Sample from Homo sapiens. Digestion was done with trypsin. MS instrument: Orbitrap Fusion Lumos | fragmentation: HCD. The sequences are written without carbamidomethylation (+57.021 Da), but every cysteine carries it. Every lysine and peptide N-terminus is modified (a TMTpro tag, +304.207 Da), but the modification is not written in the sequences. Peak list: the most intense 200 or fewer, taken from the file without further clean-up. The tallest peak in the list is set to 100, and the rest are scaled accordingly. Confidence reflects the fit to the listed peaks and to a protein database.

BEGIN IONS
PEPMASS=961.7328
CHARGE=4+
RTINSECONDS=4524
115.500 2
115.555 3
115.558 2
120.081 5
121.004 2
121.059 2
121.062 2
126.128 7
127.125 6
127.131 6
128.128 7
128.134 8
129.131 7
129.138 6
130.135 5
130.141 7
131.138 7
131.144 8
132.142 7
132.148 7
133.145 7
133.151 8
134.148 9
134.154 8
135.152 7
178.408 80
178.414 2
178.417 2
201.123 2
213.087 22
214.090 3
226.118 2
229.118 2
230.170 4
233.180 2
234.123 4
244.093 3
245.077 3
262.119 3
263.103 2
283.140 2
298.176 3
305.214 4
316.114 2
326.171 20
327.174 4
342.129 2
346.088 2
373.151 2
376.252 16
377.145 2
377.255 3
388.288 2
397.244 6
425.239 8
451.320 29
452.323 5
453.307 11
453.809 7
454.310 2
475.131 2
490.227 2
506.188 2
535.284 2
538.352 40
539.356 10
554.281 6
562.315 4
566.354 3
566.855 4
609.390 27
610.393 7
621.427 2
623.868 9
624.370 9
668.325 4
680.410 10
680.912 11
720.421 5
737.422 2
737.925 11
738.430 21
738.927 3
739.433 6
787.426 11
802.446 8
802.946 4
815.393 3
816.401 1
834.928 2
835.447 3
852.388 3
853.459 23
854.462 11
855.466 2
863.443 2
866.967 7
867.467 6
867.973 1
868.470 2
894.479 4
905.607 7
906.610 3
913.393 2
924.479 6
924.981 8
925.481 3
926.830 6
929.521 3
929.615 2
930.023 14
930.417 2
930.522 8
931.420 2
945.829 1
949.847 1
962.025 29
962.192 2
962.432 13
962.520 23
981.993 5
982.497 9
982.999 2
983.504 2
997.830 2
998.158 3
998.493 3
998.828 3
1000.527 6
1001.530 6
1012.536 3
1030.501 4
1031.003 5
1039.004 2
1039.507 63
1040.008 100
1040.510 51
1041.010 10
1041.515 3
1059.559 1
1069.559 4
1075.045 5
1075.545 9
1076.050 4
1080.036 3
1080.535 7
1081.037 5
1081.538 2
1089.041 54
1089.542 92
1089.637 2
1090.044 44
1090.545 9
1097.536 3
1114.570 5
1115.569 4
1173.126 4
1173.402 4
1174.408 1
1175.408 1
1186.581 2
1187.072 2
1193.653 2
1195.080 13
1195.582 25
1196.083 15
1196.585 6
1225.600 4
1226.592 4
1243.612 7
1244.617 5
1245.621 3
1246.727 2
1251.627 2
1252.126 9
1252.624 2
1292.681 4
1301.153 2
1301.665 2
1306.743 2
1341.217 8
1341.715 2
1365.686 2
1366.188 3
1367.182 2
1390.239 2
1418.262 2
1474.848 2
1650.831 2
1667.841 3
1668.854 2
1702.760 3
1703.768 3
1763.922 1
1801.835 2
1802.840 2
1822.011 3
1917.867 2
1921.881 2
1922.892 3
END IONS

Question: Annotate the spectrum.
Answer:
  120.081 F immonium
  126.128 tag reporter
  127.125 tag reporter
  127.131 tag reporter
  128.128 tag reporter
  128.134 tag reporter
  129.131 tag reporter
  129.138 tag reporter
  130.135 tag reporter
  130.141 tag reporter
  131.138 tag reporter
  131.144 tag reporter
  132.142 tag reporter
  132.148 tag reporter
  133.145 tag reporter
  133.151 tag reporter
  134.148 tag reporter
  134.154 tag reporter
  135.152 tag reporter
  201.123 DI-CO internal
  213.087 PD internal
  214.090 PD internal+i
  229.118 DI internal
  234.123 NF-CO internal
  244.093 EN internal
  245.077 ED internal
  262.119 NF internal
  263.103 FD internal
  305.214 tag ion
  316.114 DEA internal
  326.171 PDL internal
  327.174 PDL internal+i
  342.129 PED internal
  346.088 DDD internal
  376.252 b1
  377.145 NFD internal
  377.255 b1+i
  425.239 VPDL internal
  451.320 y1
  452.323 y1+i
  453.307 b3(2+)
  453.809 b3(2+)+i
  454.310 b3(2+)+2i
  475.131 EDDD internal
  490.227 VENF internal
  506.188 ENFD internal
  538.352 y2
  539.356 y2+i
  554.281 PDLVE internal
  566.354 b5(2+)
  566.855 b5(2+)+i
  609.390 y3
  610.393 y3+i
  623.868 b6(2+)
  624.370 b6(2+)+i
  668.325 PDLVEN internal
  680.410 b7(2+)
  680.912 b7(2+)+i
  720.421 y4-H2O
  737.925 b8(2+)
  738.430 y4
  739.433 y4+i
  802.446 b9(2+)
  802.946 b9(2+)+i
  835.447 y5-H2O
  853.459 y5
  854.462 y5+i
  855.466 y5+2i
  866.967 b10(2+)
  867.467 b10(2+)+i
  867.973 b10(2+)+2i
  868.470 b10(2+)+3i
  905.607 b3
  906.610 b3+i
  924.479 b11(2+)
  924.981 b11(2+)+i
  925.481 b11(2+)+2i
  981.993 b12(2+)
  982.497 b12(2+)+i
  982.999 b12(2+)+2i
  983.504 b12(2+)+3i
  1000.527 y6
  1001.530 y6+i
  1030.501 b13-H2O(2+)
  1031.003 b13-H2O(2+)+i
  1039.507 b13(2+)
  1040.008 b13(2+)+i
  1040.510 b13(2+)+2i
  1041.010 b13(2+)+3i
  1080.036 b14-H2O(2+)
  1080.535 b14-NH3(2+)
  1081.037 b14-NH3(2+)+i
  1081.538 b14-NH3(2+)+2i
  1089.041 b14(2+)
  1089.542 b14(2+)+i
  1090.044 b14(2+)+2i
  1090.545 b14(2+)+3i
  1097.536 y7-NH3
  1114.570 y7
  1115.569 y7+i
  1195.080 b16(2+)
  1195.582 b16(2+)+i
  1196.083 b16(2+)+2i
  1196.585 b16(2+)+3i
  1225.600 y8-H2O
  1226.592 y8-NH3
  1243.612 y8
  1244.617 y8+i
  1245.621 y8+2i
  1246.727 b6
  1251.627 b17(2+)
  1301.153 b18(2+)
  1301.665 b18(2+)+i
  1365.686 b19(2+)
  1366.188 b19(2+)+i
  1474.848 b8
  1650.831 y12-NH3
  1667.841 y12
  1668.854 y12+i

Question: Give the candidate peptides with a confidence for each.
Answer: APKPEDIDEEDDDVPDLVENFDEASK, probability 99%

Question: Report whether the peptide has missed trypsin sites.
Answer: No.

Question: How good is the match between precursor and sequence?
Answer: Against the calculated m/z of 961.7334, the error is -0.6 ppm.

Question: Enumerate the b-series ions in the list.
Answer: b1, b3, b5, b6, b7, b8, b9, b10, b11, b12, b13, b14, b16, b17, b18 and b19.